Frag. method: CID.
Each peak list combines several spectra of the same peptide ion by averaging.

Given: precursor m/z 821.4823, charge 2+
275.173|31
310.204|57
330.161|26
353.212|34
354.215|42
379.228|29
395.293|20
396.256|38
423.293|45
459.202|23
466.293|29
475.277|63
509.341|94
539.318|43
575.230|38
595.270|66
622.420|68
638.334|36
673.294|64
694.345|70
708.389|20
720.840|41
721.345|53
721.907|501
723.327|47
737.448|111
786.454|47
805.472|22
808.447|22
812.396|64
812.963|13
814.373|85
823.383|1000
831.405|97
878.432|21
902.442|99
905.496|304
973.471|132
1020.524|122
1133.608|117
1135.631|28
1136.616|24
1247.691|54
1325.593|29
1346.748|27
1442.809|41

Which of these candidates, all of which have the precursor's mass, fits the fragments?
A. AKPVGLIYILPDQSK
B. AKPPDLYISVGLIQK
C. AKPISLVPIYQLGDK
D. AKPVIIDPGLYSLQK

D, which is AKPVIIDPGLYSLQK. The b and y ion matches total 3 for A, 3 for B, 2 for C and 11 for D.

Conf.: 99%
Assigned peaks: 721.907 y13^2; 905.496 y8; 1020.524 y9; 1133.608 y10; 737.448 b7; 509.341 b5; 622.420 b6; 475.277 y4; 310.204 internal-PVI; 423.293 internal-PVII; 1442.809 y13; 396.256 b4; 379.228 b4-NH3; 808.447 y7; 812.963 p-NH3^2